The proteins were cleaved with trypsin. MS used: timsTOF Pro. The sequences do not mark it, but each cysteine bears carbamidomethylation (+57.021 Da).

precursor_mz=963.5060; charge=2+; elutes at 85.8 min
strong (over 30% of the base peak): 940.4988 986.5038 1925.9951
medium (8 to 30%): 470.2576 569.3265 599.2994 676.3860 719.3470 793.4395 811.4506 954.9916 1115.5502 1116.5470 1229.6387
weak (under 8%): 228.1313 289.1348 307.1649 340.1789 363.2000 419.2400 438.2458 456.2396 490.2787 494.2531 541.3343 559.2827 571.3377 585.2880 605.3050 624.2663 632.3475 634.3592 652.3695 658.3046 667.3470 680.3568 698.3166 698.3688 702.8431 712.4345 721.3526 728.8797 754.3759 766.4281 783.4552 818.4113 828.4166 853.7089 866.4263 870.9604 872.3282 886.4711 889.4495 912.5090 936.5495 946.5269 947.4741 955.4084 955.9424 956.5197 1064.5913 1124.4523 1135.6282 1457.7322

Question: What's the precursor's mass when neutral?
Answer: 1924.997 Da, from (m/z − 1.00728) × 2.

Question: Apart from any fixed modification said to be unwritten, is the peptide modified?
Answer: No, none.

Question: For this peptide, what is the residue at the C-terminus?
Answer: R (arginine).

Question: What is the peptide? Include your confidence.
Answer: GLGIEVELEPAVNDALMR
Assignment confidence: 99%
Not ruled out: none

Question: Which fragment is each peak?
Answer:
b3: 228.1313
y2-NH3: 289.1348
y3: 419.2400
b5: 470.2576
y4: 490.2787
a6: 541.3343
b6: 569.3265
y5: 605.3050
b7-H2O: 680.3568
b7: 698.3688
y6: 719.3470
y13(2+): 728.8797
a8: 783.4552
b8-H2O: 793.4395
b8: 811.4506
y7: 818.4113
y8: 889.4495
b9: 940.4988
prec-NH3(2+): 954.9916
y9: 986.5038
y10: 1115.5502
y10 M+1: 1116.5470
prec: 1925.9951

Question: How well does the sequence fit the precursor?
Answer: The m/z should be 963.5037 in theory, so the error is +2.4 ppm.

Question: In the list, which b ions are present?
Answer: b3, b5, b6, b7, b8 and b9.

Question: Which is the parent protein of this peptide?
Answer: Multiple inositol polyphosphate phosphatase 1 (LOC109108025, A0A9Q9VJ90, Cyprinus carpio), residues 194 to 211; number of other genes with the same peptide: 3.